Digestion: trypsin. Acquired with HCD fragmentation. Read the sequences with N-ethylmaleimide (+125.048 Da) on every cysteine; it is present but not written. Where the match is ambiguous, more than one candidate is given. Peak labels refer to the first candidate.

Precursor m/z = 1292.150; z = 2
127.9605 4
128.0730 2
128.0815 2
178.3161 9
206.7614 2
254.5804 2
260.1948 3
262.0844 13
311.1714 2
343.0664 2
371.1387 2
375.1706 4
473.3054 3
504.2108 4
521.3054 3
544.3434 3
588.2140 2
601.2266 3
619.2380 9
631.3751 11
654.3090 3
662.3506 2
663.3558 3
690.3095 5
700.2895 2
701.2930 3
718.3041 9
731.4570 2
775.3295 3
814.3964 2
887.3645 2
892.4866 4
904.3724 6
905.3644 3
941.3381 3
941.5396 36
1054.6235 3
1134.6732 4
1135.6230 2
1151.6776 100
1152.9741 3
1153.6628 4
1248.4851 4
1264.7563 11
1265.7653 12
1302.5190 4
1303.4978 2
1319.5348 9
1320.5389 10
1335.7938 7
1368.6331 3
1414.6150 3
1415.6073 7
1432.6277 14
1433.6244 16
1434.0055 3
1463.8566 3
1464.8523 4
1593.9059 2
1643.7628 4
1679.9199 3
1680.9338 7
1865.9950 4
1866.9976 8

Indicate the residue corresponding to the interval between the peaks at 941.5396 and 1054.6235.
The gap is 113.0839, which matches leucine or isoleucine (L/I), residue mass 113.0841.

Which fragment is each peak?
260.1948  y2 +LK
473.3054  y4 +NV
544.3434  y5 +A
631.3751  y6 +S
941.5396  y9 +PNV
1054.6235  y10 +L
1151.6776  y11 +P
1264.7563  y12 +I
1335.7938  y13 +A
1463.8566  y14 +Q
1679.9199  y16 +SE
1865.9950  y18 +GE
262.0844  b2 +NM[Oxidation]
375.1706  b3 +L
504.2108  b4 +E
619.2380  b5 +D
718.3041  b6 +V
775.3295  b7 +G
904.3724  b8 +E
1248.4851  b11 +SEQ
1319.5348  b12 +A
1432.6277  b13 +I
311.1714  b3-CH4SO
601.2266  b5-H2O
654.3090  b6-CH4SO
700.2895  b6-H2O
1302.5190  b12-NH3
1414.6150  b13-H2O
1415.6073  b13-NH3
690.3095  a6
521.3054  internal PLPNV
1265.7653  y12 iso1
1320.5389  b12 iso1
1433.6244  b13 iso1
1464.8523  y14 iso1
1680.9338  y16 iso1
1866.9976  y18 iso1

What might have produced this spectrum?
NM[Oxidation]LEDVGESEQAIPLPNVSANVLK (confident)